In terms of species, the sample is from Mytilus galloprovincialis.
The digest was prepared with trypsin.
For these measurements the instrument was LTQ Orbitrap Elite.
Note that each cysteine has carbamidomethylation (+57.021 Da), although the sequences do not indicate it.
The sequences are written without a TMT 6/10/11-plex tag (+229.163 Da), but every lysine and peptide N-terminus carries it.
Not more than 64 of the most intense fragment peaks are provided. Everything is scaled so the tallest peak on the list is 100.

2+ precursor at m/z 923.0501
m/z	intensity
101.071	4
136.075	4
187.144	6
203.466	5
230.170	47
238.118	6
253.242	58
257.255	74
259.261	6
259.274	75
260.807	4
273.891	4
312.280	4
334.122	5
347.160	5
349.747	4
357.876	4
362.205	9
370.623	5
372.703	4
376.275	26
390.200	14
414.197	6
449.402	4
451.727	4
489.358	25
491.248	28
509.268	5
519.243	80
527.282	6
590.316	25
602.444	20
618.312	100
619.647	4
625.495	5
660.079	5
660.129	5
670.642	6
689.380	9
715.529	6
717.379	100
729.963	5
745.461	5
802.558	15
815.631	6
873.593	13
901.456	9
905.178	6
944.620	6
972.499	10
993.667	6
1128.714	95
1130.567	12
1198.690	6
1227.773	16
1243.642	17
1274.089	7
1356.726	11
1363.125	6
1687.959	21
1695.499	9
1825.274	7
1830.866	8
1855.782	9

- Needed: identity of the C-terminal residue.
  K, that is, lysine.

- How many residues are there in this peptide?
  13 amino acid residues.

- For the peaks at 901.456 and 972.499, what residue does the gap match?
  gap=71.043; residue=alanine (A); residue mass=71.037

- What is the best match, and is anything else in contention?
  CEVVPSAASLLIK (99%)

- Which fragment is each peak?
  230.170 -> cleaved tag; 362.205 -> a1+; 376.275 -> y1+; 390.200 -> b1+; 414.197 -> int. PSAAS; 489.358 -> y2+; 491.248 -> a2+; 519.243 -> b2+; 527.282 -> int. PSAASL; 590.316 -> a3+; 602.444 -> y3+; 618.312 -> b3+; 689.380 -> a4+; 715.529 -> y4+; 717.379 -> b4+; 802.558 -> y5+; 873.593 -> y6+; 901.456 -> b6+; 944.620 -> y7+; 972.499 -> b7+; 1128.714 -> y9+; 1130.567 -> b9+; 1227.773 -> y10+; 1243.642 -> b10+; 1356.726 -> b11+